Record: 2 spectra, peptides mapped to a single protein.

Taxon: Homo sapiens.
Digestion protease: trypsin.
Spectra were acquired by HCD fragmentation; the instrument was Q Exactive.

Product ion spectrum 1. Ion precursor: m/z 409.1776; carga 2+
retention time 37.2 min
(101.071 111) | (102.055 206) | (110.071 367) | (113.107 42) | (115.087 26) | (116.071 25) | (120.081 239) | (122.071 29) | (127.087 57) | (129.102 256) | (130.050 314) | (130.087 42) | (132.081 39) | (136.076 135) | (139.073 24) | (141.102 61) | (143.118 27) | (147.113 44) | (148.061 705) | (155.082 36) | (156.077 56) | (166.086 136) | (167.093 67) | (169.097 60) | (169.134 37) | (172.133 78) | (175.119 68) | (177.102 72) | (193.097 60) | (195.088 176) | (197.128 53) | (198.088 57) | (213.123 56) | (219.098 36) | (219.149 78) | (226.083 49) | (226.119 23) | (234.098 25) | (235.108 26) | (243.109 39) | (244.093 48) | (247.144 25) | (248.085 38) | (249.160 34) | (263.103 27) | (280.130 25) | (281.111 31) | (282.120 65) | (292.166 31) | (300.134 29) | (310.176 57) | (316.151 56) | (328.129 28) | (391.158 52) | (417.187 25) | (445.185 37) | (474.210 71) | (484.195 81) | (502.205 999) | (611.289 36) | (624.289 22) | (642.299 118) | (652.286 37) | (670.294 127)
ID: HGSYGPAE (firm, 99%)
Ion assignments:
(101.071 111) n/a | (102.055 206) immonium E | (110.071 367) immonium H | (113.107 42) n/a | (115.087 26) n/a | (116.071 25) n/a | (120.081 239) n/a | (122.071 29) n/a | (127.087 57) internal GP-28 | (129.102 256) n/a | (130.050 314) y1-18 | (130.087 42) n/a | (132.081 39) n/a | (136.076 135) immonium Y | (139.073 24) n/a | (141.102 61) internal PA-28 | (143.118 27) n/a | (147.113 44) n/a | (148.061 705) y1 | (155.082 36) internal GP | (156.077 56) n/a | (166.086 136) n/a | (167.093 67) a2 | (169.097 60) internal PA | (169.134 37) n/a | (172.133 78) n/a | (175.119 68) n/a | (177.102 72) n/a | (193.097 60) n/a | (195.088 176) b2 | (197.128 53) n/a | (198.088 57) n/a | (213.123 56) n/a | (219.098 36) y2 | (219.149 78) n/a | (226.083 49) n/a | (226.119 23) internal GPA | (234.098 25) n/a | (235.108 26) n/a | (243.109 39) n/a | (244.093 48) n/a | (247.144 25) n/a | (248.085 38) n/a | (249.160 34) n/a | (263.103 27) n/a | (280.130 25) n/a | (281.111 31) n/a | (282.120 65) b3 | (292.166 31) n/a | (300.134 29) b6^2 | (310.176 57) n/a | (316.151 56) y3 | (328.129 28) n/a | (391.158 52) n/a | (417.187 25) a4 | (445.185 37) b4 | (474.210 71) a5 | (484.195 81) b5-18 | (502.205 999) b5 | (611.289 36) n/a | (624.289 22) n/a | (642.299 118) a7 | (652.286 37) b7-18 | (670.294 127) b7

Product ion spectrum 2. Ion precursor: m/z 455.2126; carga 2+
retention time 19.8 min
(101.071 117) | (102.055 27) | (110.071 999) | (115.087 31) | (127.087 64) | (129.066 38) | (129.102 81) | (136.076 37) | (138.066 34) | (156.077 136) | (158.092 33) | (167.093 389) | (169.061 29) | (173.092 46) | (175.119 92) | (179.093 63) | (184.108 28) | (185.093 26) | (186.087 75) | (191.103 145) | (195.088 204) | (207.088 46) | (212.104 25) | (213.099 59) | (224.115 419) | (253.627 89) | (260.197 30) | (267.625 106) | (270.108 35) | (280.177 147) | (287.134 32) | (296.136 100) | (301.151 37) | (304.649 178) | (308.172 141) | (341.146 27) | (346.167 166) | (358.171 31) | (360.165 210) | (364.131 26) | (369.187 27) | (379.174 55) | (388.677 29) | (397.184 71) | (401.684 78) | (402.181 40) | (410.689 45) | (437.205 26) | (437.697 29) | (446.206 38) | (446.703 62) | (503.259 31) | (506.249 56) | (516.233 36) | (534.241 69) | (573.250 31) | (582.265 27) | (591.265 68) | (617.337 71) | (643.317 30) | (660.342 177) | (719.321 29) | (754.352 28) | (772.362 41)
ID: HGTTHGQTA (firm, 99%)
Ion assignments:
(101.071 117) immonium Q | (102.055 27) n/a | (110.071 999) immonium H | (115.087 31) n/a | (127.087 64) n/a | (129.066 38) n/a | (129.102 81) n/a | (136.076 37) n/a | (138.066 34) n/a | (156.077 136) n/a | (158.092 33) internal GQ-28 | (167.093 389) a2 | (169.061 29) n/a | (173.092 46) y2-18 | (175.119 92) n/a | (179.093 63) n/a | (184.108 28) n/a | (185.093 26) n/a | (186.087 75) internal GQ | (191.103 145) y2 | (195.088 204) b2 | (207.088 46) n/a | (212.104 25) n/a | (213.099 59) n/a | (224.115 419) n/a | (253.627 89) n/a | (260.197 30) n/a | (267.625 106) b5^2 | (270.108 35) n/a | (280.177 147) n/a | (287.134 32) internal GQT | (296.136 100) b3 | (301.151 37) y3-18 | (304.649 178) n/a | (308.172 141) n/a | (341.146 27) n/a | (346.167 166) n/a | (358.171 31) y7^2 | (360.165 210) b7^2 | (364.131 26) n/a | (369.187 27) a4 | (379.174 55) b4-18 | (388.677 29) n/a | (397.184 71) b4 | (401.684 78) b8-18^2 | (402.181 40) n/a | (410.689 45) b8^2 | (437.205 26) n/a | (437.697 29) n/a | (446.206 38) precursor-18^2 | (446.703 62) precursor-17^2 | (503.259 31) n/a | (506.249 56) a5 | (516.233 36) b5-18 | (534.241 69) b5 | (573.250 31) b6-18 | (582.265 27) n/a | (591.265 68) b6 | (617.337 71) n/a | (643.317 30) n/a | (660.342 177) n/a | (719.321 29) b7 | (754.352 28) y8-18 | (772.362 41) y8

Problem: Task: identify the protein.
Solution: Filaggrin-2 (FLG2, Q5D862).